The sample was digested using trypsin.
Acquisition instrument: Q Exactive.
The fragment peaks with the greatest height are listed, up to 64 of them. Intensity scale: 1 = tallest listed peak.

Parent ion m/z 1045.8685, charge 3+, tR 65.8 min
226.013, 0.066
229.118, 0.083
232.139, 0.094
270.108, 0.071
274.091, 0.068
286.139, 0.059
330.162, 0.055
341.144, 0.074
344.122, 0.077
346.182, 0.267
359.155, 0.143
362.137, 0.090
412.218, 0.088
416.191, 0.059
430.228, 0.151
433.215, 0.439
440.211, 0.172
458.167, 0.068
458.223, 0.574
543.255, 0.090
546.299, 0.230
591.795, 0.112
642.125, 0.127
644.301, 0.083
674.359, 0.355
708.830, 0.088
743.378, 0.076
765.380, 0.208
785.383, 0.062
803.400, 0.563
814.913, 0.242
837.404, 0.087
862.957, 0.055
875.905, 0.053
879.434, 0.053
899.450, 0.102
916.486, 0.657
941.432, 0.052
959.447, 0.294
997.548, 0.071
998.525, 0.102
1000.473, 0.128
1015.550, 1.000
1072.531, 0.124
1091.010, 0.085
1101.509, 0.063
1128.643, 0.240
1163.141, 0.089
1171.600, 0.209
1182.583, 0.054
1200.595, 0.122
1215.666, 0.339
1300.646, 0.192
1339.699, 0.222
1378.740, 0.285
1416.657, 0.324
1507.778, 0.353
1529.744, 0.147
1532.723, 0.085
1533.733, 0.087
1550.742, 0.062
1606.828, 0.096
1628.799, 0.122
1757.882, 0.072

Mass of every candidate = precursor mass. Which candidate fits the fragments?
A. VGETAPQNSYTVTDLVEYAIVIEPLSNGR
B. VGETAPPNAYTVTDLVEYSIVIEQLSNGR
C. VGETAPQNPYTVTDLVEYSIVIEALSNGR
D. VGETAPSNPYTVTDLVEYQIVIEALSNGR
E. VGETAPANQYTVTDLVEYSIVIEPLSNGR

Selected: B, VGETAPPNAYTVTDLVEYSIVIEQLSNGR.

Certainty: 99%
Matched peaks:
229.118	int DL
232.139	y2
286.139	b3
330.162	int TDL
346.182	y3
359.155	int GETA
416.191	y4-NH3
430.228	a5
433.215	y4
440.211	b5-H2O
458.223	b5
543.255	int PPNAY
546.299	y5
644.301	int PPNAYT
674.359	y6
785.383	y7-H2O
803.400	y7
837.404	b9
899.450	y8-NH3
916.486	y8
997.548	y9-H2O
998.525	y9-NH3
1000.473	b10
1015.550	y9
1101.509	b11
1128.643	y10
1182.583	b12-H2O
1200.595	b12
1215.666	y11
1339.699	y24^2+
1378.740	y12
1416.657	b14
1507.778	y13
1529.744	b15
1606.828	y14
1628.799	b16
1757.882	b17